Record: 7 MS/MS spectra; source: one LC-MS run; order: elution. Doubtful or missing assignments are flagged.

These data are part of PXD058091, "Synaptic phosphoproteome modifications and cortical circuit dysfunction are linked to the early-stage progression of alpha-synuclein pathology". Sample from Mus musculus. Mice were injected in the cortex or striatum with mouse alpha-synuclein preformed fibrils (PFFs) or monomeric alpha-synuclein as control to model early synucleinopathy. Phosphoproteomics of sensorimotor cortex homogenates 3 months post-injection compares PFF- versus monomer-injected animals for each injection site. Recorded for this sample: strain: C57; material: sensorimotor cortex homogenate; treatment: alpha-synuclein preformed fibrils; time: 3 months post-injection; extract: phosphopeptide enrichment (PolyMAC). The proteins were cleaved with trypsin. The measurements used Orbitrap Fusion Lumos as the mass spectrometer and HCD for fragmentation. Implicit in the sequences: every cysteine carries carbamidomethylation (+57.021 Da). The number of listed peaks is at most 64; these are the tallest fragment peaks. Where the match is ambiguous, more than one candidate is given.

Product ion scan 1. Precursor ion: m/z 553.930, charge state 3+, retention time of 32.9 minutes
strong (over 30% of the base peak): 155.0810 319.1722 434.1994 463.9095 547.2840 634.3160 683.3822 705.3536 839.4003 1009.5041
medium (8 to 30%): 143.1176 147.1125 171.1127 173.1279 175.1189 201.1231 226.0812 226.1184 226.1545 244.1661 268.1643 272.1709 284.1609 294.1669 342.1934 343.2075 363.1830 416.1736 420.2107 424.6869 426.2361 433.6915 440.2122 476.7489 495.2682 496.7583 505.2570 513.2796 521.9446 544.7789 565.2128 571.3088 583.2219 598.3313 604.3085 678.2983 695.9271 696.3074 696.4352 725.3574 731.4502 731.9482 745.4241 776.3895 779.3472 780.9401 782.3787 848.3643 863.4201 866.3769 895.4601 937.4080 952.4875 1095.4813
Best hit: SRT[Phospho]ASLTSAASIDGSR, 60% / S[Phospho]RTASLTSAASIDGSR, 35%
Protein match: Protein NDRG2 (Ndrg2, Q9QYG0)
Position in protein: 328-343
Neutral mass: 1658.768 Da
Annotation (first sequence): {"634.3160": "y6+", "319.1722": "y3+", "705.3536": "y7+", "434.1994": "y4+", "547.2840": "y5+", "863.4201": "y9+", "776.3895": "y8+", "678.2983": "b6-H2O+", "866.3769": "b8-H2O+", "779.3472": "b7-H2O+", "175.1189": "y1+", "565.2128": "b5-H2O+", "173.1279": "internal SL-CO", "433.6915": "b8-H2O++", "1095.4813": "b11-H2O+", "937.4080": "b9-H2O+", "583.2219": "b5+", "598.3313": "b6-H3PO4+", "696.3074": "b6+", "201.1231": "internal SL"}

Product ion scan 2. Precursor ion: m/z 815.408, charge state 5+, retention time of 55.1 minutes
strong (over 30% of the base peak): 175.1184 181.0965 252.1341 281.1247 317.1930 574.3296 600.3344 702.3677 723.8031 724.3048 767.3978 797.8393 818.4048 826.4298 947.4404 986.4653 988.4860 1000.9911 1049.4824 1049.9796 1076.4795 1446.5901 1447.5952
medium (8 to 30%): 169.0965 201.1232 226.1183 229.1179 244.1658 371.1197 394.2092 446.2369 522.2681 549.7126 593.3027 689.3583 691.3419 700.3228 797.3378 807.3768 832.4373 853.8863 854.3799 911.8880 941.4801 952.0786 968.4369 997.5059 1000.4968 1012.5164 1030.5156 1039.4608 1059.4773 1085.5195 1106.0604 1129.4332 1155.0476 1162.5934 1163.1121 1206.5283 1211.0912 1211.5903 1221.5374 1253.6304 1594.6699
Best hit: APSHRPCLS[Phospho]PTRPTLGSSDPLIKPSSPAVCPEPATSPK, 60% / APS[Phospho]HRPCLSPTRPTLGSSDPLIKPSSPAVCPEPATSPK, 25%
Protein match: Microtubule-associated protein (Mapt, A2A5Y6)
Position in protein: 392-429
Neutral mass: 4072.004 Da
Annotation (first sequence): {"826.4298": "y8+", "600.3344": "y6+", "1000.9911": "b19-H3PO4++ M+1", "1049.9796": "b19++ M+1", "818.4048": "y16-NH3++", "988.4860": "b9-H3PO4+", "1049.4824": "b19++", "986.4653": "y9+", "1000.4968": "b19-H3PO4++", "1211.5903": "b22++ M+1", "169.0965": "b2+", "1253.6304": "y12+", "244.1658": "y2+", "1085.5195": "y10+", "1211.0912": "b22++"}

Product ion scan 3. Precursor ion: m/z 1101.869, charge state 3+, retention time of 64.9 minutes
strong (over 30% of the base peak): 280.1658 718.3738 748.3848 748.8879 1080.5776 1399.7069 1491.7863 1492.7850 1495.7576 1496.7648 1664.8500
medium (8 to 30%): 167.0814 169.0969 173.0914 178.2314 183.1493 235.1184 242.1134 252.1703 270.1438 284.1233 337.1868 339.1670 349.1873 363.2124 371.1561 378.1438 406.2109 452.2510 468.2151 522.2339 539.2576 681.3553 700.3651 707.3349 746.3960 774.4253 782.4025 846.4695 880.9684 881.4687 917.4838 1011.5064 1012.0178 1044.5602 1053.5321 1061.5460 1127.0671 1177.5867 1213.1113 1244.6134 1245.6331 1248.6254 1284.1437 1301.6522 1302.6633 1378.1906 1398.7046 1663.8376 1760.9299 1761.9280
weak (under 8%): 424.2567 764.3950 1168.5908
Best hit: TAS[Phospho]PLSTAAATMVSSSPATPSNIPHKPSQSTAK, 55% / TASPLS[Phospho]TAAATMVSSSPATPSNIPHKPSQSTAK, 10% / TASPLST[Phospho]AAATMVSSSPATPSNIPHKPSQSTAK, 10%
Neutral mass: 3302.585 Da
Annotation (first sequence): {"1080.5776": "y10+", "718.3738": "y7+", "1492.7850": "y14+ M+1", "1491.7863": "y14+", "746.3960": "y14++", "846.4695": "y8+", "881.4687": "y17++ M+1", "363.2124": "internal PHK", "1761.9280": "y17+ M+1", "700.3651": "y7-H2O+", "173.0914": "b2+", "1760.9299": "y17+", "242.1134": "b3-H3PO4+", "452.2510": "b5-H3PO4+", "339.1670": "b4-H3PO4+", "880.9684": "y17++", "782.4025": "b9-H3PO4+", "1011.5064": "y20++", "1244.6134": "b26-H3PO4++", "378.1438": "internal S[Phospho]PL", "270.1438": "internal PAT", "1168.5908": "y23-NH3++"}

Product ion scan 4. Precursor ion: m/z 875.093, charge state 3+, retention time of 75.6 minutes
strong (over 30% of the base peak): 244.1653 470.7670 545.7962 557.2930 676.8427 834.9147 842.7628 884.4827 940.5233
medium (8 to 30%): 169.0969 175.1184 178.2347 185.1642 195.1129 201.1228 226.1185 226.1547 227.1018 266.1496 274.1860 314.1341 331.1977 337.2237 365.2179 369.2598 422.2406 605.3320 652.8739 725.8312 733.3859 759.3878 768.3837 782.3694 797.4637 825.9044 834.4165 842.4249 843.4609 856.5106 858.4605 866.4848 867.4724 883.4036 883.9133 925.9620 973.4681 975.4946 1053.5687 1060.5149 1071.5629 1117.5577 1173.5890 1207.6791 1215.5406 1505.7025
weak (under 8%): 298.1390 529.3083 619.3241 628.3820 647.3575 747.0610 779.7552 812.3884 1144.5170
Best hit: LVRPLSMSHS[Phospho]FDLSDVTTPESPK, 45% / LVRPLSMS[Phospho]HSFDLSDVTTPESPK, 40%
Protein match: Protein spire homolog 1 (Spire1, Q52KF3)
Position in protein: 238-260
Neutral mass: 2622.257 Da
Annotation (first sequence): {"557.2930": "y5+", "676.8427": "b12-H3PO4++", "244.1653": "y2+", "842.7628": "precursor-H3PO4+++ M+1", "834.9147": "b15-H3PO4++ M+1", "545.7962": "b10-H3PO4++", "725.8312": "b12++", "331.1977": "y3+", "834.4165": "b15-H3PO4++", "1060.5149": "y10+", "759.3878": "y7+", "314.1341": "internal PES", "842.4249": "precursor-H3PO4+++", "883.9133": "b15++ M+1", "369.2598": "b3+", "1173.5890": "y11+", "797.4637": "b7+", "185.1642": "a2+", "226.1547": "y2-H2O+", "867.4724": "b8-NH3+", "782.3694": "b13++", "858.4605": "y8+", "883.4036": "b15++", "866.4848": "b8-H2O+", "733.3859": "b13-H3PO4++", "619.3241": "b11-H3PO4++"}

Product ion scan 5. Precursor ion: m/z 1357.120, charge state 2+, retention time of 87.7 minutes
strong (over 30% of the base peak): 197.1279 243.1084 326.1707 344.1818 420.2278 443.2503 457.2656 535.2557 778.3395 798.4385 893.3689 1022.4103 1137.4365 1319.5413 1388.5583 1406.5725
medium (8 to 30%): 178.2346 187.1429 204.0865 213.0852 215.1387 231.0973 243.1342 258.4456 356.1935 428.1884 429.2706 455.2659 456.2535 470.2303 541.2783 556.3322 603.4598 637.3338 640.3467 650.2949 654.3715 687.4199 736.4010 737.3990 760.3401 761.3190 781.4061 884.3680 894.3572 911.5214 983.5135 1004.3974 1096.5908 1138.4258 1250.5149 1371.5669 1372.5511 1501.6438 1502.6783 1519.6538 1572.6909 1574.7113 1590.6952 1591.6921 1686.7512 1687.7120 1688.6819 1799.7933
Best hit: ITEIVNQLNALSS[Phospho]LDEDQDDCIK, 85% / ITEIVNQLNALS[Phospho]SLDEDQDDCIK, 10%
Modified residues: phosphorylation on S13
Theoretical neutral mass: 2712.2201 Da
Intensity explained: 69%
Protein match: EH domain-binding protein 1 (Ehbp1, Q69ZW3)
Position in protein: 210-232
Neutral mass: 2712.225 Da
Annotation (first sequence): {"344.1818": "b3+", "326.1707": "b3-H2O+", "1406.5725": "y12-H3PO4+", "457.2656": "b4+", "197.1279": "b2-H2O+", "1137.4365": "y9+", "778.3395": "y6+", "893.3689": "y7+", "535.2557": "y4+", "420.2278": "y3+", "243.1084": "internal NQ", "798.4385": "b7+", "1022.4103": "y8+", "443.2503": "internal TEIV", "1319.5413": "y11-H3PO4+", "215.1387": "b2+", "356.1935": "internal NQL", "761.3190": "y6-NH3+", "1096.5908": "b10+", "429.2706": "a4+", "781.4061": "b7-NH3+", "556.3322": "b5+", "1519.6538": "y13-H3PO4+", "1250.5149": "y10+", "1591.6921": "y14-H3PO4+ M+1", "911.5214": "b8+", "243.1342": "internal EI", "1688.6819": "y14+", "1004.3974": "y8-H2O+", "231.0973": "internal TE", "1590.6952": "y14-H3PO4+", "213.0852": "internal TE-H2O", "187.1429": "a2+"}

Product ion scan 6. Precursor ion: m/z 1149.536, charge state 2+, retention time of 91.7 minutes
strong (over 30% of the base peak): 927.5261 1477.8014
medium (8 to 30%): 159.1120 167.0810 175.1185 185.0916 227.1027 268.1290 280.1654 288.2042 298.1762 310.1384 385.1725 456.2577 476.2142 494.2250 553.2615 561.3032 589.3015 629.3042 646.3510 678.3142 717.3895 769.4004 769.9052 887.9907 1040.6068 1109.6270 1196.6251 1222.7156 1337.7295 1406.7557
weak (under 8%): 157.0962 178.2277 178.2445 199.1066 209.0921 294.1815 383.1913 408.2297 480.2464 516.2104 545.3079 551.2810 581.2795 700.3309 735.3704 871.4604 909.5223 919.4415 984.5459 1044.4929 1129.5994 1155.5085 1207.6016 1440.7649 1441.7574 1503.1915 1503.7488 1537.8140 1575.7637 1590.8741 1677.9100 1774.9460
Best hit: EPTPSIAS[Phospho]DIS[Phospho]LPIATQELR, 60% / EPT[Phospho]PSIASDIS[Phospho]LPIATQELR, 25% / EPTPS[Phospho]IASDIS[Phospho]LPIATQELR, 15%
Protein match: Extended synaptotagmin-2 (Esyt2, Q3TZZ7)
Position in protein: 675-694
Neutral mass: 2297.057 Da
Annotation (first sequence): {"927.5261": "y8+", "1109.6270": "y10-H3PO4+", "1222.7156": "y11-H3PO4+", "717.3895": "y6+", "646.3510": "y5+", "1040.6068": "y9+", "494.2250": "b5-H2O+", "175.1185": "y1+", "288.2042": "y2+", "280.1654": "internal PSI-H2O", "310.1384": "b3-H2O+", "298.1762": "internal PSI", "1337.7295": "y12-H3PO4+", "227.1027": "b2+", "199.1066": "a2+", "545.3079": "y4+", "1207.6016": "y10+", "1575.7637": "y14-H3PO4+", "383.1913": "internal PTPS", "909.5223": "y8-H2O+", "209.0921": "b2-H2O+"}

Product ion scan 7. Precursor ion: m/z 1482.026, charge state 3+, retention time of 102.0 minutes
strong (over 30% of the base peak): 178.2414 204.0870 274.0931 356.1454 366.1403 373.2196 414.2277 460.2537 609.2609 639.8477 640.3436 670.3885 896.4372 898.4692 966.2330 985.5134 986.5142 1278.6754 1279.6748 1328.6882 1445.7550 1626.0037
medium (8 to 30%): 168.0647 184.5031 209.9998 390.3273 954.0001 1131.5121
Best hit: [Gln->pyro-Glu]-QLT[Phospho]ACPELPHNVQEILGLAQPEEPSS[Phospho]PSPPVSPMPLSPTR, 25% / [Gln->pyro-Glu]-QLT[Phospho]ACPELPHNVQEILGLAQPEEPS[Phospho]SPSPPVSPMPLSPTR, 10% / [Gln->pyro-Glu]-QLT[Phospho]ACPELPHNVQEILGLAQPEEPSSPS[Phospho]PPVSPMPLSPTR, 10% / [Gln->pyro-Glu]-QLTACPELPHNVQEILGLAQPEEPSS[Phospho]PS[Phospho]PPVSPMPLSPTR, 5%
Neutral mass: 4443.056 Da
Annotation (first sequence): {"670.3885": "y6+", "986.5142": "y9+ M+1", "985.5134": "y9+", "373.2196": "y3+", "460.2537": "y4+", "356.1454": "internal PEE", "1445.7550": "y14-NH3+", "366.1403": "internal LT[Phospho]A", "639.8477": "y12++"}